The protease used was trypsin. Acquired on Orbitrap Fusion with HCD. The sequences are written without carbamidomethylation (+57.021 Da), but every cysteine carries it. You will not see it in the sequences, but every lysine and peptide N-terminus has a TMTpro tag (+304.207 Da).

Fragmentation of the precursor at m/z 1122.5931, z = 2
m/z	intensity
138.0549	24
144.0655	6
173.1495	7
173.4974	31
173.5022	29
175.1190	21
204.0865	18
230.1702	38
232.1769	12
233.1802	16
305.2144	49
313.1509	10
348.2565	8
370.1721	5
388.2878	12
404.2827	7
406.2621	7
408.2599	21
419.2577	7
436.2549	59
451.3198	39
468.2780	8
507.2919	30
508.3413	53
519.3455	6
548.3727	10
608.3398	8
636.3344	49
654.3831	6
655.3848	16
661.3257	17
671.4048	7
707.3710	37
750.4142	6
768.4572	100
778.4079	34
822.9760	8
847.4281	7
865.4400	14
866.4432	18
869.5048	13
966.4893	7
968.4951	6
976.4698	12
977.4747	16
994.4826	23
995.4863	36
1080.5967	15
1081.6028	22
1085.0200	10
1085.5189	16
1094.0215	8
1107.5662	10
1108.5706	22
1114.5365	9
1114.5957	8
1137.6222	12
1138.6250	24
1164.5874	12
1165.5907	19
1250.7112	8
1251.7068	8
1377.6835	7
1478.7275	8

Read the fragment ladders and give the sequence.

At charge 2+, a precursor m/z of 1122.5931 gives a neutral mass of 2243.172 Da.

y series, C-terminal end first, starting from the mass of water plus a proton (19.018):
y1 451.3198: +432.3020 = K(+304.21)
y2 508.3413: +57.0215 = G
y3 671.4048: +163.0635 = Y
y4 768.4572: +97.0524 = P
y5 869.5048: +101.0476 = T
y7 1080.5967: +211.0919 = a gap (could be N + P, in either order)
y8 1137.6222: +57.0255 = G
y9 1250.7112: +113.0890 = L/I
Spacing between the final y ion and MH+: 993.47 = an unassigned stretch

The b series is read from the N-terminus and starts from a proton (1.007):
b1 436.2549: +435.2476 = M with the terminal +304.21
b2 507.2919: +71.0370 = A
b3 636.3344: +129.0425 = E
b4 707.3710: +71.0366 = A
b5 778.4079: +71.0369 = A
b6 865.4400: +87.0321 = S
b7 994.4826: +129.0426 = E
b8 1107.5662: +113.0836 = L/I
b9 1164.5874: +57.0212 = G

Sequence with mass gaps: MAEAASELG<gap 211.0919>TPYGK. Leu and Ile weigh the same, so both are written L.

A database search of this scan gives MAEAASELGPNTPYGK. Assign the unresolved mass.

PN weighs 211.096, for the gap of 211.0919.
The peptide's calculated mass is 2243.175 Da.

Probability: 0.99
Assigned peaks:
intact tag 305.21
int(PNT) 313.15
int(GPNT) 370.17
a1 408.26
b1 436.25
y1 451.32
b2 507.29
y2 508.34
a3 608.34
b3 636.33
y3-NH3 654.38
y3 671.40
b4 707.37
a5 750.41
y4 768.46
b5 778.41
b6-H2O 847.43
b6 865.44
y5 869.50
a7 966.49
b7-H2O 976.47
b7 994.48
y7 1080.60
b8 1107.57
y8 1137.62
b9 1164.59
y9 1250.71
y9 isotope 1251.71